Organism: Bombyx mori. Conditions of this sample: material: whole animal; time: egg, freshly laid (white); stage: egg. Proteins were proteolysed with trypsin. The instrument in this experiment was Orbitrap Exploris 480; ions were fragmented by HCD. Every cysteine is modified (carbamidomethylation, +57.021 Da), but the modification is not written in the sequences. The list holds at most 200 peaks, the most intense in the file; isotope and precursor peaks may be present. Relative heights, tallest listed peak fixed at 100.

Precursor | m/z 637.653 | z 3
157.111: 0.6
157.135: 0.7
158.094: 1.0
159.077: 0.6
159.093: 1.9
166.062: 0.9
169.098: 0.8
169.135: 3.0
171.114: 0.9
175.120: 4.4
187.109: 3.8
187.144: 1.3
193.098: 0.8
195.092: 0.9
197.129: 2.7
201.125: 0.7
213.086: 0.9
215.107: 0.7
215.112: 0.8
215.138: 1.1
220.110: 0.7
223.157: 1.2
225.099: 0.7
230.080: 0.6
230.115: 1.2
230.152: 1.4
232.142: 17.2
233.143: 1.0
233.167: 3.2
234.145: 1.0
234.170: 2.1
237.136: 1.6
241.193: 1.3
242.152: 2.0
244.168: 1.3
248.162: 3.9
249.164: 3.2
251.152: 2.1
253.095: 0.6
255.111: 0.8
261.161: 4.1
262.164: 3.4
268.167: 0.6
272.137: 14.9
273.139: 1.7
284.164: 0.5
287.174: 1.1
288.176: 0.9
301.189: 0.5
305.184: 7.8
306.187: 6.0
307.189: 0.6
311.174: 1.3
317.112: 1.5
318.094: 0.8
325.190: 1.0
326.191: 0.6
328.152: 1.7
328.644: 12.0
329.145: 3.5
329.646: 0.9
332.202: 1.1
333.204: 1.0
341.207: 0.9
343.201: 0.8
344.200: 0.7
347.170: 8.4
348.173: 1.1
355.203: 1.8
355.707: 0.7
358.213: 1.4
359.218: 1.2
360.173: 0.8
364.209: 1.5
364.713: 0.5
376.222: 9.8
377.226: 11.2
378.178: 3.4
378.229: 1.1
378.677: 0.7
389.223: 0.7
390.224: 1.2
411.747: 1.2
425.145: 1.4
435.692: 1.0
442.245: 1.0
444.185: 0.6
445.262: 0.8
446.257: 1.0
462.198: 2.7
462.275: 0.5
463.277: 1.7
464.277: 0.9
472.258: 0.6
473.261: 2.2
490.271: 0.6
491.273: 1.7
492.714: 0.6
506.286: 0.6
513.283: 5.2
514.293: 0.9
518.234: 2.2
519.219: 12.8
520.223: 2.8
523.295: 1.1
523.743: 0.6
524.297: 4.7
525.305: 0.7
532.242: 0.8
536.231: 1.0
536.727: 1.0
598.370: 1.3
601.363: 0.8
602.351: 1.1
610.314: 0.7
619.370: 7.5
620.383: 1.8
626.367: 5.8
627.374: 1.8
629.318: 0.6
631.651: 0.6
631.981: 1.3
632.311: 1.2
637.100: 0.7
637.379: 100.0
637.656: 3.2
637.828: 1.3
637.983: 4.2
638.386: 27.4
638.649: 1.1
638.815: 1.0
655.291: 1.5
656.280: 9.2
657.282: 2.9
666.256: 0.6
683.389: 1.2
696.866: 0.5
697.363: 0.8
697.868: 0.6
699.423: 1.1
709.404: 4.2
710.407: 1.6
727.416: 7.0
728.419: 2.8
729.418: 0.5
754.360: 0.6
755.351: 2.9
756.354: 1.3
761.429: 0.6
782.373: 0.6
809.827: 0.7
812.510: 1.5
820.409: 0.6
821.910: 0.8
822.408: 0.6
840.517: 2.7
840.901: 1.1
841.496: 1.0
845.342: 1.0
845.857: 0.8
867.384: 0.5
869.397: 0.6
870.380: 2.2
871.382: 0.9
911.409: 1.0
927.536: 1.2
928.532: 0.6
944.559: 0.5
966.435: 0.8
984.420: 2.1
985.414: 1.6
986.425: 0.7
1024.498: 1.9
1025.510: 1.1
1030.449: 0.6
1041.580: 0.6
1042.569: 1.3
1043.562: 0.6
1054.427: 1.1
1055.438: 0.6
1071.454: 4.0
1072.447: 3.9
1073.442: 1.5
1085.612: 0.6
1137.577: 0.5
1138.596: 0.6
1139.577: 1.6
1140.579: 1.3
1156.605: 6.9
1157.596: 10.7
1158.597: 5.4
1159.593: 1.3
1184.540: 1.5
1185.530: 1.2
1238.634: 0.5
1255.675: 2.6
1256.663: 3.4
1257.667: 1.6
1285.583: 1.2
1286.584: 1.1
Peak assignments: 175.120 [y1], 232.142 [y2], 347.170 [y3], 462.198 [y4], 519.219 [y5], 656.280 [y6], 328.644 [y6++], 755.351 [y7], 378.178 [y7++], 870.380 [y8], 435.692 [y8++], 984.420 [y9], 492.714 [y9++], 1071.454 [y10], 536.231 [y10++], 1184.540 [y11], 1285.583 [y12], 820.409 [y16++], 272.137 [b2], 442.245 [b4], 513.283 [b5], 626.367 [b6], 727.416 [b7], 364.209 [b7++], 927.536 [b9], 1041.580 [b10], 1156.605 [b11], 1255.675 [b12], 696.866 [b13++], 157.111 [y1-H2O], 158.094 [y1-NH3], 444.185 [y4-H2O], 1054.427 [y10-NH3], 255.111 [b2-NH3], 709.404 [b7-H2O], 355.203 [b7-H2O++], 411.747 [b8-H2O++], 1138.596 [b11-H2O], 1139.577 [b11-NH3], 598.370 [a6], 699.423 [a7], 631.651 [prec-H2O+++], 631.981 [prec-NH3+++], 637.656 [prec+++], 171.114 [internal GL], 201.125 [internal LS], 230.080 [internal ND], 237.136 [internal VH], 242.152 [internal GLA], 317.112 [internal SND], 425.145 [internal HGN[+0.9840]D], 233.143 [y2 iso1], 273.139 [b2 iso1], 329.145 [y6++ iso1], 329.646 [y6++ iso2], 348.173 [y3 iso1], 355.707 [b7-H2O++ iso1], 364.713 [b7++ iso1], 378.677 [y7++ iso1], 520.223 [y5 iso1], 536.727 [y10++ iso1], 627.374 [b6 iso1], 632.311 [prec-NH3+++ iso1], 657.282 [y6 iso1], 697.363 [b13++ iso1], 697.868 [b13++ iso2], 710.407 [b7-H2O iso1], 728.419 [b7 iso1], 729.418 [b7 iso2], 756.354 [y7 iso1], 871.382 [y8 iso1], 928.532 [b9 iso1], 985.414 [y9 iso1], 986.425 [y9 iso2], 1055.438 [y10-NH3 iso1], 1140.579 [b11-NH3 iso1], 1286.584 [y12 iso1]
Suggested sequence: RDGLALTLSNDVHGN[+0.9840]DGR (prob. 99%)
Mods: deamidation on N15; Molecular formula: C77H127N27O30; Calculated monoisotopic mass: 1909.9242 Da; Intensity explained: 37%; Bond coverage: 15 of 17